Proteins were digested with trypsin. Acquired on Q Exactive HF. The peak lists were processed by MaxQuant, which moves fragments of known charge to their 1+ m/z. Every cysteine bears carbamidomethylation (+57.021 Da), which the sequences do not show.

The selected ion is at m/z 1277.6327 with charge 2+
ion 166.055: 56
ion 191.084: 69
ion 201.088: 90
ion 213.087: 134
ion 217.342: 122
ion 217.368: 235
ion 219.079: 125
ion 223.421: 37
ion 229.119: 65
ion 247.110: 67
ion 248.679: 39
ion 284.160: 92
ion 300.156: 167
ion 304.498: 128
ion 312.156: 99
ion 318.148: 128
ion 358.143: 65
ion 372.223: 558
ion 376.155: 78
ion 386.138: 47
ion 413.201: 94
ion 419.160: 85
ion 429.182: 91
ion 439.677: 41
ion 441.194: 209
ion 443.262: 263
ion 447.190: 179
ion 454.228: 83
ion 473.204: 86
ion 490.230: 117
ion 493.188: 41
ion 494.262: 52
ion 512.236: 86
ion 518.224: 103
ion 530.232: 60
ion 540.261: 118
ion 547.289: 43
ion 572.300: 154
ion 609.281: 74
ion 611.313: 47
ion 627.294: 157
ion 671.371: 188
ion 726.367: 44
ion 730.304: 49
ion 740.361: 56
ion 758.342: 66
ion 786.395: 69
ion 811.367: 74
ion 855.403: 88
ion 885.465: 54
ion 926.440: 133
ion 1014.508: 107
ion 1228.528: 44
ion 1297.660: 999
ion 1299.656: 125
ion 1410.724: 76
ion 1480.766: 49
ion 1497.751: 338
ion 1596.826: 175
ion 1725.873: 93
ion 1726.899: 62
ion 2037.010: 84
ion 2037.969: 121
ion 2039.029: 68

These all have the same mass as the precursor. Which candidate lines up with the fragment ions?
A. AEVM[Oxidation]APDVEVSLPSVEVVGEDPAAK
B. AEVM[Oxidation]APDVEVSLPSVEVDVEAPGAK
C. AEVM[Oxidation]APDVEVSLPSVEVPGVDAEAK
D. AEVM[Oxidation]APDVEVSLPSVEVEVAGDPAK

B, which is AEVM[Oxidation]APDVEVSLPSVEVDVEAPGAK. Matched b and y ion counts: 14 for A, 18 for B, 14 for C and 14 for D.

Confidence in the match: 99%
Ions assigned: y13 (1297.66); y4 (372.22); y15 (1497.75); y5 (443.26); int. PDVE (441.19); y7 (671.37); b4 (447.19); y16 (1596.83); b3 (300.16); int. PDVEVS (627.29); y6 (572.30); int. PD (213.09); int. VM[Oxidation]A (318.15); int. M[Oxidation]A (219.08); int. PDVEV (540.26); a5 (490.23); y10 (1014.51); b5 (518.22); int. PDV (312.16); int. PSVE (413.20); y17 (1725.87); int. PSV (284.16); b4-H2O (429.18); b2 (201.09); y20 (2037.01); b5-CH4SO (454.23); int. EVM[Oxidation] (376.16); y14 (1410.72); b8-H2O (811.37); int. M[Oxidation]A-CO (191.08); y8 (786.40); int. VM[Oxidation] (247.11); int. EV (229.12); int. EVM[Oxidation]-H2O (358.14); y9 (885.47); y15-NH3 (1480.77); b7 (730.30)